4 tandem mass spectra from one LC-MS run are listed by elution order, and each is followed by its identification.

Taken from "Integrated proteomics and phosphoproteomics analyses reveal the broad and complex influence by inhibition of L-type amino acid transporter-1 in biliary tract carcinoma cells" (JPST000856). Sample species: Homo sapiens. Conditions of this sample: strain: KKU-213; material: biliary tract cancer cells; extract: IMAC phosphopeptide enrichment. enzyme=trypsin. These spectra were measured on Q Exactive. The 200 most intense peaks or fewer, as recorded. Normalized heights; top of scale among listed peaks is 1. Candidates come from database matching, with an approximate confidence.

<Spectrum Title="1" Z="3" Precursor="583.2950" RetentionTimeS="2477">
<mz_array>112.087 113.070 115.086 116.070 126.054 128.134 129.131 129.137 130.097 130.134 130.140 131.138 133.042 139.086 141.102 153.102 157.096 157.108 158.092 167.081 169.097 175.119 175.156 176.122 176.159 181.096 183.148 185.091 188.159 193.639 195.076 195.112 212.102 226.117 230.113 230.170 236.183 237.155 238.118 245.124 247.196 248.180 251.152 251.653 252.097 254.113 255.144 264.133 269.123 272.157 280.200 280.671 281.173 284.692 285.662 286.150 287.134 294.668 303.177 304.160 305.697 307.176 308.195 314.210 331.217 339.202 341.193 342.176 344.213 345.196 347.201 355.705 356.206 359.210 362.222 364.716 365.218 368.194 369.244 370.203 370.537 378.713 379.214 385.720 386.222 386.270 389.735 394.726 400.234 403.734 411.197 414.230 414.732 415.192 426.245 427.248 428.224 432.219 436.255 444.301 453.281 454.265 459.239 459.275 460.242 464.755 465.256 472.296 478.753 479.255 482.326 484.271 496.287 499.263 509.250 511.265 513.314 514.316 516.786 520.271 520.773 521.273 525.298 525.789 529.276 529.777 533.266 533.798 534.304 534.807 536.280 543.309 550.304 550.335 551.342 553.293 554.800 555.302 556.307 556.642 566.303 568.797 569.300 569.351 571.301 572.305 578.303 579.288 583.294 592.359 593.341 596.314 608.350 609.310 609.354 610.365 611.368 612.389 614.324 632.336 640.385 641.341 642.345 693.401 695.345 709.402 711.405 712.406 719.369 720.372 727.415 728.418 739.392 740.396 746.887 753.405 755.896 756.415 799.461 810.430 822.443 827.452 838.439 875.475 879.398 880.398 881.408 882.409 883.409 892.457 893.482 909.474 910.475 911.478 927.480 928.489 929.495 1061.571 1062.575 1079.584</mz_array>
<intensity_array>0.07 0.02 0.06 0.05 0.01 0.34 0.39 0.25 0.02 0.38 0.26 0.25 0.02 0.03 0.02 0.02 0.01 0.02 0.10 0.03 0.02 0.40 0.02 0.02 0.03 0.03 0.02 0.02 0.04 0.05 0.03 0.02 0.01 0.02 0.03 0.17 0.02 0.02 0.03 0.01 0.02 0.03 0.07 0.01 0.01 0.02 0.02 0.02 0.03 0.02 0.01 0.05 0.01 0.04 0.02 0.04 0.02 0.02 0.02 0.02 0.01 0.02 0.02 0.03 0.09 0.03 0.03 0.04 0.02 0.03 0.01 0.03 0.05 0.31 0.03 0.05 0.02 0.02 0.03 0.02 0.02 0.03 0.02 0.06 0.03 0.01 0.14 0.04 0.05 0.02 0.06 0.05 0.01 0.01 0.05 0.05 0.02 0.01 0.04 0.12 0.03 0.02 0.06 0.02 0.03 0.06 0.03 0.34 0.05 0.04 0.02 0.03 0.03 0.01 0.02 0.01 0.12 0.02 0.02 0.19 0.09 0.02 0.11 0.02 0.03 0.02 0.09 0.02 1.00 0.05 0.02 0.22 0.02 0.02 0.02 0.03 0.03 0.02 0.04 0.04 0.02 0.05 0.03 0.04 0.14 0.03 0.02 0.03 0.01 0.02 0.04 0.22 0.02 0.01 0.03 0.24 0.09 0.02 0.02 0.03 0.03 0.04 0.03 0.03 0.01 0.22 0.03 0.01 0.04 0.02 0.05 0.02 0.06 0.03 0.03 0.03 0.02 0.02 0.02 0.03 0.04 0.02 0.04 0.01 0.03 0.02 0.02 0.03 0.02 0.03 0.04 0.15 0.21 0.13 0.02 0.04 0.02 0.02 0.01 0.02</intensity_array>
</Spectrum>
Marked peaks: 175.119 y1 +R, 303.177 y2 +Q, 513.314 y4 +PL, 610.365 y5 +P, 345.196 b1 +[TMT6plex]-D, 251.152 b2++ +R, 294.668 b3++ +S, 756.415 b5 +PA, 378.713 b5++, 827.452 b6 +A, 414.230 b6++, 478.753 b7++ +E, 157.108 y1-H2O, 158.092 y1-NH3, 286.150 y2-NH3, 496.287 y4-NH3, 593.341 y5-NH3, 693.401 y6-H3PO4, 822.443 y7-H3PO4, 893.482 y8-H3PO4, 1061.571 y10-H3PO4, 484.271 b2-NH3, 571.301 b3-NH3, 285.662 b3-H2O++, 739.392 b5-NH3, 370.203 b5-NH3++, 810.430 b6-NH3, 520.271 b8-H3PO4++, 568.797 b9-H3PO4++, 799.461 a6, 550.304 prec-H3PO4+++, 308.195 int. PPL, 339.202 int. PLQ, 341.193 int. RSP, 436.255 int. PPLQ, 112.087 imm R-NH3, 230.170 cleaved tag, 128.134 reporter ion, 129.131 reporter ion, 129.137 reporter ion, 130.134 reporter ion, 130.140 reporter ion, 131.138 reporter ion, 176.122 y1 isotope, 251.653 b2++ isotope, 379.214 b5++ isotope, 414.732 b6++ isotope, 479.255 b7++ isotope, 514.316 y4 isotope, 520.773 b8-H3PO4++ isotope, 521.273 b8-H3PO4++ 2nd isotope, 569.300 b9-H3PO4++ isotope, 572.305 b3-NH3 isotope, 611.368 y5 isotope, 740.396 b5-NH3 isotope, 1062.575 y10-H3PO4 isotope
Ranked matches:
  [TMT6plex]-DRSPAAET[Phospho]PPLQR with an M+1 precursor (confident, 99%)
Calculated monoisotopic mass: 1745.8665 Da
Bonds covered: 10 of 12
Order taken from the database: P4-A5, P10-L11

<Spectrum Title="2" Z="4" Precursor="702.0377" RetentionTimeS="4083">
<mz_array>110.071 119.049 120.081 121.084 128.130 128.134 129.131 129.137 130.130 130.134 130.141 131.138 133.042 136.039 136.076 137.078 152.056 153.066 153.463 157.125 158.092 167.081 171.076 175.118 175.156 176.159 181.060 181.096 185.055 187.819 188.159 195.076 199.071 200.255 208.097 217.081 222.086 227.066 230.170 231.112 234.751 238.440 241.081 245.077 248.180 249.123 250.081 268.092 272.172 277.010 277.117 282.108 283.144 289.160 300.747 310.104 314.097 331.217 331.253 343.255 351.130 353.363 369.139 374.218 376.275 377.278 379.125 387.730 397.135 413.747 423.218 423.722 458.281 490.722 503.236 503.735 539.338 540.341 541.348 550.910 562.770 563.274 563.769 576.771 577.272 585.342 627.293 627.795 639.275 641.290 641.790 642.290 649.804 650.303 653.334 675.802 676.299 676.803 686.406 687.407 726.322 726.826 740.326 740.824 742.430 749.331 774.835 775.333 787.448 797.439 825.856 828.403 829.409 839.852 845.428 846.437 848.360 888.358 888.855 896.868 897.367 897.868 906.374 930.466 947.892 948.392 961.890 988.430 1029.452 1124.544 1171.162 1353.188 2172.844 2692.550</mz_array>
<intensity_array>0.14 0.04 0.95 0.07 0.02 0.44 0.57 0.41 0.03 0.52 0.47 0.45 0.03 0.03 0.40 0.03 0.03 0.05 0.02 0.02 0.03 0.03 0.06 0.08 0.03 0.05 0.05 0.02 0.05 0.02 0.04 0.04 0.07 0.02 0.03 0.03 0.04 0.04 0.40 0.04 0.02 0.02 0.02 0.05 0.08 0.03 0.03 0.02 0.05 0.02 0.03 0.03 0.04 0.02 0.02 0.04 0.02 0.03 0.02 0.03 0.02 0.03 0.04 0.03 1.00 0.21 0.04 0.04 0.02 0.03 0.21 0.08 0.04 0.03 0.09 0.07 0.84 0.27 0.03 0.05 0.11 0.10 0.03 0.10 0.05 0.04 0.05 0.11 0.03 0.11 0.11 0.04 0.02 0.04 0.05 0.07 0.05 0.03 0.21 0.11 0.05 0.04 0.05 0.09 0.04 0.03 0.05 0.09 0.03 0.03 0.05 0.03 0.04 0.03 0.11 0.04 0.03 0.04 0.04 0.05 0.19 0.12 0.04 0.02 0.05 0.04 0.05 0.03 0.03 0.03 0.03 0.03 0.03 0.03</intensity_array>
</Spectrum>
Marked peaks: 376.275 y1 +K[TMT6plex], 539.338 y2 +Y, 686.406 y3 +F, 331.217 b1 +[TMT6plex]-T, 845.428 b5, 423.218 b5++, 503.236 b6++ +C[Carbamidomethyl], 576.771 b7++ +F, 641.290 b8++ +E, 797.439 y4-H2O, 828.403 b5-NH3, 988.430 b6-NH3, 675.802 b9-H3PO4++, 740.326 b10-H3PO4++, 217.081 int. ED-CO, 227.066 int. ED-H2O, 245.077 int. ED, 249.123 int. FE-CO, 277.117 int. FE, 120.081 imm F, 133.042 imm C(cam), 136.076 imm Y, 230.170 cleaved tag, 128.130 reporter ion, 128.134 reporter ion, 129.131 reporter ion, 129.137 reporter ion, 130.130 reporter ion, 130.134 reporter ion, 130.141 reporter ion, 131.138 reporter ion, 121.084 imm F isotope, 137.078 imm Y isotope, 377.278 y1 isotope, 423.722 b5++ isotope, 503.735 b6++ isotope, 540.341 y2 isotope, 541.348 y2 2nd isotope, 577.272 b7++ isotope, 641.790 b8++ isotope, 642.290 b8++ 2nd isotope, 676.299 b9-H3PO4++ isotope, 676.803 b9-H3PO4++ 2nd isotope, 687.407 y3 isotope, 740.824 b10-H3PO4++ isotope, 829.409 b5-NH3 isotope, 846.437 b5 isotope
Ranked matches:
  [TMT6plex]-TNREDC[Carbamidomethyl]FES[Phospho]ES[Phospho]EDEFYK[TMT6plex] with an M+2 precursor (confident, 99%)
Calculated monoisotopic mass: 2802.1175 Da
Bonds covered: 8 of 16
Order taken from the database: N2-D5, S9-E14

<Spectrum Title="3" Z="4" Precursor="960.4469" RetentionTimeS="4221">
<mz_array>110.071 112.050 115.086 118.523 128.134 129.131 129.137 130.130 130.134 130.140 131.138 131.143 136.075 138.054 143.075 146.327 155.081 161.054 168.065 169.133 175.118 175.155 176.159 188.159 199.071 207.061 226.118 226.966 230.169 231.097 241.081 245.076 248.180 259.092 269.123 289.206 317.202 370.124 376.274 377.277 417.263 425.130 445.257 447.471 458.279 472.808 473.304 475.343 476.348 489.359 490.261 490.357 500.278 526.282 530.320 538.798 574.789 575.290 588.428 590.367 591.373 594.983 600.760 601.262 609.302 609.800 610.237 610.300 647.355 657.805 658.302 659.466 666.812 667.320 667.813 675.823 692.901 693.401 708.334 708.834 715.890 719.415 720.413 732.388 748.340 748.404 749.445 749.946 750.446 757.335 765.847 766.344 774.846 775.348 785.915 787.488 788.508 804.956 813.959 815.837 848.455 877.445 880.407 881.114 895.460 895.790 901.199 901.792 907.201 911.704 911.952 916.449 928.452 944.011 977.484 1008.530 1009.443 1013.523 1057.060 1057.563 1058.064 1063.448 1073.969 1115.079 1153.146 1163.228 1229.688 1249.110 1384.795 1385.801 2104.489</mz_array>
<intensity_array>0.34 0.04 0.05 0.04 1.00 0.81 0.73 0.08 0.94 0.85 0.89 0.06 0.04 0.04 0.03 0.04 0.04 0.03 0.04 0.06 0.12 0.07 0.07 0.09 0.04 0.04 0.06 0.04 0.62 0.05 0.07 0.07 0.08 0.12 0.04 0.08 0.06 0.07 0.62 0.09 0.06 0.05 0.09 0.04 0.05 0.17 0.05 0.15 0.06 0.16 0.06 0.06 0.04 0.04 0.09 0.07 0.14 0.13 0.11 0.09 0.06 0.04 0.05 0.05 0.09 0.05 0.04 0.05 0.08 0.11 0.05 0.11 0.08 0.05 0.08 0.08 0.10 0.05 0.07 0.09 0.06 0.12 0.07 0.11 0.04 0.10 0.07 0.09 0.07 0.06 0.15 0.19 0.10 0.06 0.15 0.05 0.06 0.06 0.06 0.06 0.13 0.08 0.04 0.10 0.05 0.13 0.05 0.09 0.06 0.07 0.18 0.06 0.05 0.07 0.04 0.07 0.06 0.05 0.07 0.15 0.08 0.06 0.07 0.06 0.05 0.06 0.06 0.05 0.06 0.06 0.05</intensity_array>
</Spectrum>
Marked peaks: 376.274 y1 +K[TMT6plex], 489.359 y2 +L, 588.428 y3 +V, 659.466 y4 +A, 788.508 y5 +E, 472.808 y6++ +R, 530.320 y7++ +N[Deamidated], 1384.795 y10 +PVE, 692.901 y10++, 749.445 y11++ +L, 813.959 y12++ +E, 1057.060 y16++, 317.202 b1 +[TMT6plex]-S, 445.257 b2 +Q, 647.355 b4 +TT, 748.404 b5 +T, 877.445 b6 +E, 574.789 b8++ +RD, 804.956 y12-H2O++, 609.302 b9-H3PO4++, 666.812 b10-H3PO4++, 289.206 a1, 417.263 a2, 230.169 cleaved tag, 128.134 reporter ion, 129.131 reporter ion, 129.137 reporter ion, 130.130 reporter ion, 130.134 reporter ion, 130.140 reporter ion, 131.138 reporter ion, 131.143 reporter ion, 377.277 y1 isotope, 490.357 y2 isotope, 575.290 b8++ isotope, 609.800 b9-H3PO4++ isotope, 610.300 b9-H3PO4++ 2nd isotope, 667.320 b10-H3PO4++ isotope, 693.401 y10++ isotope, 749.946 y11++ isotope, 750.446 y11++ 2nd isotope, 1057.563 y16++ isotope, 1058.064 y16++ 2nd isotope, 1385.801 y10 isotope
Ranked matches:
  [TMT6plex]-SQTTTERDS[Phospho]DT[Phospho]DVEEEELPVEN[Deamidated]REAVLK[TMT6plex] (fairly confident, 90%)
Calculated monoisotopic mass: 3837.7488 Da
Mass error: +2.5 ppm
Bonds covered: 17 of 27
Order taken from the database: R7-D8, S9-D12, V13-E16, P19-E21

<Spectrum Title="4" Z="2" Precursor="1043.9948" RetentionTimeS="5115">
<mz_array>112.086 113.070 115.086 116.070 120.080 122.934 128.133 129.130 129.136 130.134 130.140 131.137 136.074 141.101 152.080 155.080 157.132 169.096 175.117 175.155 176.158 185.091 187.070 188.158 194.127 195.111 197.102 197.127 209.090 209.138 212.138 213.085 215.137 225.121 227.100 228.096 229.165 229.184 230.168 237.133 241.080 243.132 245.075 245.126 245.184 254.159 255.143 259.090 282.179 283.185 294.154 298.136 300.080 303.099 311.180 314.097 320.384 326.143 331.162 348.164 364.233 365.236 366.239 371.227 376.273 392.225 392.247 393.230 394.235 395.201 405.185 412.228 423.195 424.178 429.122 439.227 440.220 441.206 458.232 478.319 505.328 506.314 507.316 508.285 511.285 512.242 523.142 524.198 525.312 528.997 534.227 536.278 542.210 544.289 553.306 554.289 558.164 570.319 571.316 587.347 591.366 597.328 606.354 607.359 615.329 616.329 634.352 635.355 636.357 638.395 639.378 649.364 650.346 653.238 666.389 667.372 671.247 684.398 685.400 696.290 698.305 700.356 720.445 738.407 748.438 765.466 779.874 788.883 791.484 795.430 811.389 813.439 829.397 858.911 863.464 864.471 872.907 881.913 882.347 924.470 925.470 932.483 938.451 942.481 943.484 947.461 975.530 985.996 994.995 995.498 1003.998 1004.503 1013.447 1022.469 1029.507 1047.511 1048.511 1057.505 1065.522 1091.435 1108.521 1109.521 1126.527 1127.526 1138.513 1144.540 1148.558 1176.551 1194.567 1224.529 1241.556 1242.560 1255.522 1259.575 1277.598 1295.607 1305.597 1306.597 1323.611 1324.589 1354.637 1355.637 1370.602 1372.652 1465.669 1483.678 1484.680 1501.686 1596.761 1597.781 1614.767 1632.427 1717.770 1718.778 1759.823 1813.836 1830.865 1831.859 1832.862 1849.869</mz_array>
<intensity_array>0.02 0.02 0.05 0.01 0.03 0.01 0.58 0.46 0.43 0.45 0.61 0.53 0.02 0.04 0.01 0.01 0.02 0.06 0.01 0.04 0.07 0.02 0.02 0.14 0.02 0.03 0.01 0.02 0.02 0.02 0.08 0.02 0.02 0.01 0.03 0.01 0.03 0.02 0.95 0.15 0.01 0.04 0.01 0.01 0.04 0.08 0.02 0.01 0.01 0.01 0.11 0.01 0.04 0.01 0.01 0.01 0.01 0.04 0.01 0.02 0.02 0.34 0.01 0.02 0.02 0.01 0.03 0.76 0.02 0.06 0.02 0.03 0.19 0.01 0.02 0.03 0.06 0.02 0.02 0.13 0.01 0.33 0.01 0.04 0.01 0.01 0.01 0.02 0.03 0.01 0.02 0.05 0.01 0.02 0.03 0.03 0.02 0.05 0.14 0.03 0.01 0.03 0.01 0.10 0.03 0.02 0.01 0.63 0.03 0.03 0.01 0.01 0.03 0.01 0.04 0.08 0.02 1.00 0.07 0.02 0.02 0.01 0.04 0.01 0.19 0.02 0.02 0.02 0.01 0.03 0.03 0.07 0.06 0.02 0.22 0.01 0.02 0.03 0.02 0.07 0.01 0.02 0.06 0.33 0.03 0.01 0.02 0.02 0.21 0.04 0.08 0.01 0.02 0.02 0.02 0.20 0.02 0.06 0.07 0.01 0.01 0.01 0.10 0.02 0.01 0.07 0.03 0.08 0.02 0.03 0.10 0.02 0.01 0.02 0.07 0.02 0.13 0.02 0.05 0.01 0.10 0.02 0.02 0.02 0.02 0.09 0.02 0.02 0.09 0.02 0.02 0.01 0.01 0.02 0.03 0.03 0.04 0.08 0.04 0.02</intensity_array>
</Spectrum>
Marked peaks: 245.184 y2 +LL, 587.347 y5 +RGE, 684.398 y6 +P, 813.439 y7 +E, 942.481 y8 +E, 1057.505 y9 +D, 393.230 b1 +[TMT6plex]-Y, 506.314 b2 +I, 635.355 b3 +E, 748.438 b4 +I, 863.464 b5 +D, 570.319 y5-NH3, 666.389 y6-H2O, 667.372 y6-NH3, 795.430 y7-H2O, 924.470 y8-H2O, 1126.527 y10-H3PO4, 1241.556 y11-H3PO4, 1354.637 y12-H3PO4, 1483.678 y13-H3PO4, 1596.761 y14-H3PO4, 932.483 b6-H3PO4, 1047.511 b7-H3PO4, 1176.551 b8-H3PO4, 1305.597 b9-H3PO4, 779.874 b11-H3PO4++, 872.907 b13-H3PO4++, 365.236 a1, 478.319 a2, 607.359 a3, 720.445 a4, 994.995 prec-H3PO4++, 187.070 int. GE, 209.090 int. EP-H2O, 215.137 int. IE-CO, 225.121 int. IE-H2O, 227.100 int. EP, 241.080 int. EE-H2O, 243.132 int. IE, 245.075 int. DE, 254.159 int. PR, 259.090 int. EE, 311.180 int. PRG, 440.220 int. EPRG, 512.242 int. EEPR, 553.306 int. PRGEL, 112.086 imm R-NH3, 136.074 imm Y, 230.168 cleaved tag, 128.133 reporter ion, 129.130 reporter ion, 129.136 reporter ion, 130.134 reporter ion, 130.140 reporter ion, 131.137 reporter ion, 366.239 a1 isotope, 394.235 b1 isotope, 507.316 b2 isotope, 636.357 b3 isotope, 685.400 y6 isotope, 864.471 b5 isotope, 925.470 y8-H2O isotope, 943.484 y8 isotope, 995.498 prec-H3PO4++ isotope, 1048.511 b7-H3PO4 isotope, 1127.526 y10-H3PO4 isotope, 1242.560 y11-H3PO4 isotope, 1306.597 b9-H3PO4 isotope, 1355.637 y12-H3PO4 isotope, 1484.680 y13-H3PO4 isotope
Ranked matches:
  [TMT6plex]-YIEIDS[Phospho]DEEPRGELL (confident, 99%)
Calculated monoisotopic mass: 2085.9710 Da
Mass error: +1.9 ppm
Bonds covered: 11 of 14
Specificity: one end was not made by the enzyme
Order taken from the database: R11-E13